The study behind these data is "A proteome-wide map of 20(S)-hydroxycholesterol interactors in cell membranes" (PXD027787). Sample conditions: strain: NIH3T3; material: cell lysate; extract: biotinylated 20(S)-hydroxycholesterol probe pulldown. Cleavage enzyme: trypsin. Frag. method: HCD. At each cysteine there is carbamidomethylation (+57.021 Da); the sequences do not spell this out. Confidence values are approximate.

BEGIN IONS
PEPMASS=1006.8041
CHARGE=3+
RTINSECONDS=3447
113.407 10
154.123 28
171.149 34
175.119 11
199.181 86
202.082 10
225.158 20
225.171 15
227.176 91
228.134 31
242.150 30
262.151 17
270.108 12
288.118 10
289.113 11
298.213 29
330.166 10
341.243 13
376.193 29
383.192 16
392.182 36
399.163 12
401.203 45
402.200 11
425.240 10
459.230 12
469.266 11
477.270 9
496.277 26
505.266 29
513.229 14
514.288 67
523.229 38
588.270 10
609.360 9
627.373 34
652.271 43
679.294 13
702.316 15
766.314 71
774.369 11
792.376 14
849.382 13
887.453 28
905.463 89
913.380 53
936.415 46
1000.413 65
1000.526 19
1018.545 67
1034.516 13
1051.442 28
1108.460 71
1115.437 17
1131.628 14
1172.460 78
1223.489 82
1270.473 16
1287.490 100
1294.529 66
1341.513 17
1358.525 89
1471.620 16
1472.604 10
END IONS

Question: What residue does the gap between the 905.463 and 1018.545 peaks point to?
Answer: A gap of 113.082 fits leucine or isoleucine (L/I), residue mass 113.084.

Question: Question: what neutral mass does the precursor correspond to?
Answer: 3017.390 Da, which is the difference m/z − 1.00728 multiplied by 3.

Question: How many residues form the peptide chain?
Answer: 27 residues long.

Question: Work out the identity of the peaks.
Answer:
  175.119 y(1)+
  262.151 y(2)+
  376.193 y(3)+
  523.229 y(4)+
  652.271 y(5)+
  766.314 y(6)+
  913.380 y(7)+
  1000.413 y(8)+
  1115.437 y(9)+
  1172.460 y(10)+
  1287.490 y(11)+
  1358.525 y(12)+
  1471.620 y(13)+
  227.176 b(2)+
  298.213 b(3)+
  514.288 b(5)+
  627.373 b(6)+
  905.463 b(8)+
  1018.545 b(9)+
  1131.628 b(10)+
  459.230 y(4)-CH4SO+
  588.270 y(5)-CH4SO+
  702.316 y(6)-CH4SO+
  849.382 y(7)-CH4SO+
  936.415 y(8)-CH4SO+
  1051.442 y(9)-CH4SO+
  1108.460 y(10)-CH4SO+
  1223.489 y(11)-CH4SO+
  1270.473 y(11)-NH3+
  1294.529 y(12)-CH4SO+
  496.277 b(5)-H2O+
  609.360 b(6)-H2O+
  887.453 b(8)-H2O+
  1000.526 b(9)-H2O+
  199.181 a(2)+
  202.082 int(SN)
  228.134 int(NL)
  242.150 int(LQ)
  270.108 int(ASE-H2O)
  288.118 int(ASE)
  289.113 int(SSN)
  330.166 int(SEI)
  392.182 int(IYD)
  401.203 int(LASE)
  402.200 int(SSNL)
  505.266 int(IYDI)

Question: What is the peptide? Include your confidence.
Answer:
1. LLASEIYDILQSSNLADGDSFNEM[Oxidation]NSR	0.99

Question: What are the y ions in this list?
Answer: y1, y2, y3, y4, y5, y6, y7, y8, y9, y10, y11, y12 and y13.

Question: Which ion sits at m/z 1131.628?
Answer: Peak m/z 1131.628 -> b(10)+: the first 10 residues (LLASEIYDIL), charge 1+.